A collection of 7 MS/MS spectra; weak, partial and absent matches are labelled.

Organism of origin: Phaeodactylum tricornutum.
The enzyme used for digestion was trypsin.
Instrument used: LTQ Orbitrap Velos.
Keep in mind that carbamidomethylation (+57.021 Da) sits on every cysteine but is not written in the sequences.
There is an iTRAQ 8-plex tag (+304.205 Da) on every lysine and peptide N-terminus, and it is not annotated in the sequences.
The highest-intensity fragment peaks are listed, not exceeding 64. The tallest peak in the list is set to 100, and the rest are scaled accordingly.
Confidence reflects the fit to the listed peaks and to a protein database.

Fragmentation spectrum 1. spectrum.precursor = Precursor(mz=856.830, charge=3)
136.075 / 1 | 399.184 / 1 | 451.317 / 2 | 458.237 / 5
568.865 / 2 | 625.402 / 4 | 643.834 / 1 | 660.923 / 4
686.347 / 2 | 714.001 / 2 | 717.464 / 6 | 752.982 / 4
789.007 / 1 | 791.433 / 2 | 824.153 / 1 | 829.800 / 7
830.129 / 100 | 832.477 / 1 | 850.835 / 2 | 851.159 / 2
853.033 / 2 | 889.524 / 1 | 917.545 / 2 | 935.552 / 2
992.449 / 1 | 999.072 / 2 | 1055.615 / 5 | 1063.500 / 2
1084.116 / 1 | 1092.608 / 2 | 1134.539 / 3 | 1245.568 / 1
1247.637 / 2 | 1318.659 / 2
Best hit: KGLQTLALAAEEYLGPER at M+1
Assignment confidence: confident
Calculated mass: 2566.4580 Da; Taxon: Phaeodactylum tricornutum; Stretches of unproven order: K1-T5, P16-R18
Peak identities: 717.464: b8²⁺, 1055.615: b14²⁺, 458.237: y4, 752.982: b9²⁺, 625.402: b6²⁺, 660.923: b7²⁺, 1134.539: y10, 1063.500: y9, 917.545: b12²⁺, 1318.659: y12, 1247.637: y11, 568.865: b5²⁺, 999.072: b13²⁺, 853.033: b11²⁺, 1084.116: b15²⁺, 992.449: y8, 136.075: imm Y

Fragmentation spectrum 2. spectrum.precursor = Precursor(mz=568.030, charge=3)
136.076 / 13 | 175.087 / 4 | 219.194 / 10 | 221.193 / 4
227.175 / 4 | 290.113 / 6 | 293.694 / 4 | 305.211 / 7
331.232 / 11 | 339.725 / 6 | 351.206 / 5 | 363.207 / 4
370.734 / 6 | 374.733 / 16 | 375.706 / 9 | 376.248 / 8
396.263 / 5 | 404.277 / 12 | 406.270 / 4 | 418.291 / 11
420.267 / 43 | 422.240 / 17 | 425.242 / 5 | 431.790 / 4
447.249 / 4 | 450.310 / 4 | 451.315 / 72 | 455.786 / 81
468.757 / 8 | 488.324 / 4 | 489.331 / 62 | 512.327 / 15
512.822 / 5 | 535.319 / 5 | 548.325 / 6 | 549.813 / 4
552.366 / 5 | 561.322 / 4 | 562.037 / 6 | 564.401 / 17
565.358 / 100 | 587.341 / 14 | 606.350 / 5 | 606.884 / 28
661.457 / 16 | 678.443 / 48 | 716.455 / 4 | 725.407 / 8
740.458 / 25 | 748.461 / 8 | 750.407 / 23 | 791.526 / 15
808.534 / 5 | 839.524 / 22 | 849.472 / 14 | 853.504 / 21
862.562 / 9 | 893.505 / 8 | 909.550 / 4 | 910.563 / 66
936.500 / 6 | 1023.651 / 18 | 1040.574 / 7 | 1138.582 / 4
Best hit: AIPPGVALLNK at M+1
Assignment confidence: confident
Calculated mass: 1700.0810 Da; Taxon: Phaeodactylum tricornutum; Stretches of unproven order: P3-G5
Peak identities: 565.358: y2, 451.315: y1, 910.563: b7, 489.331: b2, 678.443: y3, 606.884: y9²⁺, 740.458: b5, 839.524: b6, 1023.651: b8, 422.240: int(PPGVA), 791.526: y4, 862.562: y5, 376.248: b1, 305.211: whole tag, 339.725: y3²⁺, 535.319: int(PPGVAL), 396.263: y4²⁺, 227.175: int(LL), 431.790: y5²⁺

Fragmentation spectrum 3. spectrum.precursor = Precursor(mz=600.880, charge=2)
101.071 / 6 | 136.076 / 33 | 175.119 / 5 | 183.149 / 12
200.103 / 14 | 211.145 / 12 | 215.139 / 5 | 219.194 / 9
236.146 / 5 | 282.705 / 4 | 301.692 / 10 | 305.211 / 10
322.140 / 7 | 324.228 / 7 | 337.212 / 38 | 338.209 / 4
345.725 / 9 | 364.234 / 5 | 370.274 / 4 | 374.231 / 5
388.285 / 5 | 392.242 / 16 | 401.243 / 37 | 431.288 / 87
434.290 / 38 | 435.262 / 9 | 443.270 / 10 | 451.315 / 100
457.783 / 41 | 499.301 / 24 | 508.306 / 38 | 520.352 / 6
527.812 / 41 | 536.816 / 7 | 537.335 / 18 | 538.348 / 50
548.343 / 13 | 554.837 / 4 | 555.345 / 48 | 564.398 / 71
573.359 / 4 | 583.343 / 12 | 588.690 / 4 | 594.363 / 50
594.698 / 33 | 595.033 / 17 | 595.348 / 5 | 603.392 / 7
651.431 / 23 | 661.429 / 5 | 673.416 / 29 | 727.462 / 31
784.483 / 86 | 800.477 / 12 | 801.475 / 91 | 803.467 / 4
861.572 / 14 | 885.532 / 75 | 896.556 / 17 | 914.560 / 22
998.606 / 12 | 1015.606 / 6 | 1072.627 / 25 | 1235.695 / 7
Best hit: not identified

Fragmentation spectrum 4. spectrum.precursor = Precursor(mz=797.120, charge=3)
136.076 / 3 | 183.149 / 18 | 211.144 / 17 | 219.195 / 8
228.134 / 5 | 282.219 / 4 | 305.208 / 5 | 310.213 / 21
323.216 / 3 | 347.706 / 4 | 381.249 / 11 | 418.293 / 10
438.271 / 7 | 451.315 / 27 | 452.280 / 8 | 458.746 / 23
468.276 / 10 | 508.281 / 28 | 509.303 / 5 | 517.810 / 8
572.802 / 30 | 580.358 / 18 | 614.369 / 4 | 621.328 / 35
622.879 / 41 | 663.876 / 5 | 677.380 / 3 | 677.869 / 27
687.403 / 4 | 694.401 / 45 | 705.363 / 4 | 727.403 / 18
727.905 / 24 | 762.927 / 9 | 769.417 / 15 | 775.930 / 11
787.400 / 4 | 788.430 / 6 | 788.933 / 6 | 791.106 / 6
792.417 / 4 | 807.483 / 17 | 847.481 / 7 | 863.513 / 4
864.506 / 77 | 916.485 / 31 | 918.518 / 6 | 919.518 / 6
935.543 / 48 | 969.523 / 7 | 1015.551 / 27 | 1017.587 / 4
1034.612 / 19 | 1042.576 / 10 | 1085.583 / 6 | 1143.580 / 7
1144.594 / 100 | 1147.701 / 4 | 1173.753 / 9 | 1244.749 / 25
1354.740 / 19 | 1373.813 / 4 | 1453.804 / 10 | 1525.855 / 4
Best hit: FGPYFVEPIVAGLNEK at M+1
Assignment confidence: confident
Calculated mass: 2387.3350 Da; Taxon: Phaeodactylum tricornutum; Stretches of unproven order: P3-Y4
Peak identities: 1144.594: b7, 864.506: y5, 935.543: y6, 694.401: y3, 622.879: y9²⁺, 916.485: b5, 451.315: y1, 1015.551: b6, 1244.749: y9, 310.213: int(PIV), 1034.612: y7, 1354.740: b9, 580.358: y2, 183.149: int(PI-CO), 807.483: y4, 211.144: int(PI), 769.417: b4, 381.249: int(PIVA), 468.276: y6²⁺, 1453.804: b10, 452.280: b1, 517.810: y7²⁺, 847.481: y5-NH3, 438.271: int(PIVAG), 791.106: precursor-NH3³⁺, 919.518: y6-NH3 iso1, 918.518: y6-NH3, 509.303: b2, 228.134: int(LN), 614.369: y9-NH3²⁺, 1017.587: y7-NH3, 687.403: y10²⁺, 1147.701: y8, 347.706: y3²⁺, 677.380: y3-NH3, 136.076: imm Y

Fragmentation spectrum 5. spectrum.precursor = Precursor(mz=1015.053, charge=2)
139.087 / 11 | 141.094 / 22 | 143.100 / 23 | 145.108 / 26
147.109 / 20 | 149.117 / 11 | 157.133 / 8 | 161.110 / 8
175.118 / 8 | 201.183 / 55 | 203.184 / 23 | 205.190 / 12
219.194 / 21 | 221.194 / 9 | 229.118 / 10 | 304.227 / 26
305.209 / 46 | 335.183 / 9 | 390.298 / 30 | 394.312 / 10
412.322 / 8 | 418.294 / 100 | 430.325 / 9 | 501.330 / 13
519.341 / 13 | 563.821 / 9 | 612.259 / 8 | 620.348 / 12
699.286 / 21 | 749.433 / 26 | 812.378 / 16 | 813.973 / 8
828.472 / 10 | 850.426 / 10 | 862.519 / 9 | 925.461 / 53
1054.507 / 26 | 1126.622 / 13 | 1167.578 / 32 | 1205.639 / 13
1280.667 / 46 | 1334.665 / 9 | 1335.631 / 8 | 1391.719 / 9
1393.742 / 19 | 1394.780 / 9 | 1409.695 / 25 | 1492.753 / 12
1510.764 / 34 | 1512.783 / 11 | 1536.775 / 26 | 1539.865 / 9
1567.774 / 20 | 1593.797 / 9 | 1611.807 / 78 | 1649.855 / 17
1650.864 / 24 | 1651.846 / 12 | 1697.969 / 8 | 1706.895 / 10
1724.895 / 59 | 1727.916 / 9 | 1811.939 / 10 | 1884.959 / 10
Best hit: ITTELIEIISGASALDG with a sodium ion in place of a proton (+21.982 Da); the site is not settled
Assignment confidence: fairly confident
Taxon: Phaeodactylum tricornutum
Peak identities: 418.294: b1, 1611.807: y16, 925.461: y10, 1280.667: y13, 1510.764: y15, 1167.578: y12, 390.298: a1, 1054.507: y11, 749.433: b4, 1409.695: y14, 699.286: y8, 812.378: y9, 501.330: b2-H2O, 519.341: b2, 1492.753: y15-H2O, 1593.797: y16-H2O, 862.519: b5, 1391.719: y14-H2O, 612.259: y7

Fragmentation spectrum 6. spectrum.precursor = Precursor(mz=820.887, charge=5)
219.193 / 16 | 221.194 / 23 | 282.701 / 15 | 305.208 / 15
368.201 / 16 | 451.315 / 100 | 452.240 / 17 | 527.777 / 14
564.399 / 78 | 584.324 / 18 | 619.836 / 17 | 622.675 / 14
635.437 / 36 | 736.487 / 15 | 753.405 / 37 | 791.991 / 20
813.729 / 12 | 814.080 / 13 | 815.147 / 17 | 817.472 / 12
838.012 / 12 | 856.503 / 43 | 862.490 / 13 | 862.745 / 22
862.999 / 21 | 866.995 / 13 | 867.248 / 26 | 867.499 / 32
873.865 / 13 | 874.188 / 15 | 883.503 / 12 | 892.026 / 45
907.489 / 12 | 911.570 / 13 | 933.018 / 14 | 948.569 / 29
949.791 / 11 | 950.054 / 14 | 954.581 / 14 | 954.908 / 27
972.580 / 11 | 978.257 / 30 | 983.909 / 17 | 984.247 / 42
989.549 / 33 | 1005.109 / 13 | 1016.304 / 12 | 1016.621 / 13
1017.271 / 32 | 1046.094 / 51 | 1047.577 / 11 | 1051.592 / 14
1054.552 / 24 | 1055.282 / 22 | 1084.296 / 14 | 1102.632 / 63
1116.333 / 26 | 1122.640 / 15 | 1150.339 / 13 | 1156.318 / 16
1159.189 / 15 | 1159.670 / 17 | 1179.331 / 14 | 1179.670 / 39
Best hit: M[Oxidation]LSTPGFLAELIDRLLIIAEKVNSNTAIK at M+1
Assignment confidence: confident
Calculated mass: 4098.3895 Da; Taxon: Phaeodactylum tricornutum; Stretches of unproven order: L2-T4, P5-G6, I12-R14, N23-N25
Peak identities: 451.315: y1, 564.399: y2, 1102.632: b17²⁺, 1046.094: b16²⁺, 892.026: y11²⁺, 856.503: y10²⁺, 984.247: b21³⁺ iso1, 1179.670: b27³⁺ iso1, 753.405: b4, 635.437: y3, 989.549: b15²⁺, 978.257: y21³⁺, 948.569: y12²⁺, 954.908: y20³⁺ iso1, 1116.333: y25³⁺, 1054.552: b7, 791.991: y9²⁺, 452.240: b1, 983.909: b21³⁺, 282.701: y2²⁺, 736.487: y4, 1159.189: b18²⁺, 933.018: b14²⁺, 1179.331: b27³⁺, 1051.592: y7, 954.581: y20³⁺, 911.570: y19³⁺, 1005.109: y13²⁺, 873.865: y18³⁺, 907.489: b6, 883.503: y11-NH3²⁺

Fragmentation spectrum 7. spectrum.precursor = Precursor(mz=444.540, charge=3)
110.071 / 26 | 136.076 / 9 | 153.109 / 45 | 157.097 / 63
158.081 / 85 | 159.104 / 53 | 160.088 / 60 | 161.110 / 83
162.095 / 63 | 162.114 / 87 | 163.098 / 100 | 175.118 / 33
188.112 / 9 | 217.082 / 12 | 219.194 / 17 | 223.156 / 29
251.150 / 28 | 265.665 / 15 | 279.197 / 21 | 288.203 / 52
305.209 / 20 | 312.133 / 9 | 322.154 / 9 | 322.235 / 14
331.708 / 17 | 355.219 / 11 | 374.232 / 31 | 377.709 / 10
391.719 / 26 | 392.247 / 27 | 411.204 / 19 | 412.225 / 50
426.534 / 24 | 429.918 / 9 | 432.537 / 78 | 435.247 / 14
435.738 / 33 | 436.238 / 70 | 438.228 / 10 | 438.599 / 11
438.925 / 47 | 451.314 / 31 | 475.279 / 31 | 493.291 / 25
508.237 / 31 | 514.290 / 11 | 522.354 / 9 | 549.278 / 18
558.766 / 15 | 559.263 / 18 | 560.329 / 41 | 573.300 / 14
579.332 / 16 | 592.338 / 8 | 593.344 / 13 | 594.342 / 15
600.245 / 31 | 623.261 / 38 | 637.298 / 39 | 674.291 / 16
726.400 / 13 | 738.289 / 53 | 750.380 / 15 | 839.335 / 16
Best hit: STTDDWM[Oxidation]R
Assignment confidence: fairly confident
Calculated mass: 1330.6130 Da; Taxon: Phaeodactylum tricornutum; Stretches of unproven order: none
Peak identities: 738.289: y5, 623.261: y4, 175.118: y1, 475.279: b2-H2O, 508.237: y3, 392.247: b1, 493.291: b2, 559.263: y4-CH4SO, 839.335: y6, 674.291: y5-CH4SO, 594.342: b3, 322.154: y2, 312.133: y4²⁺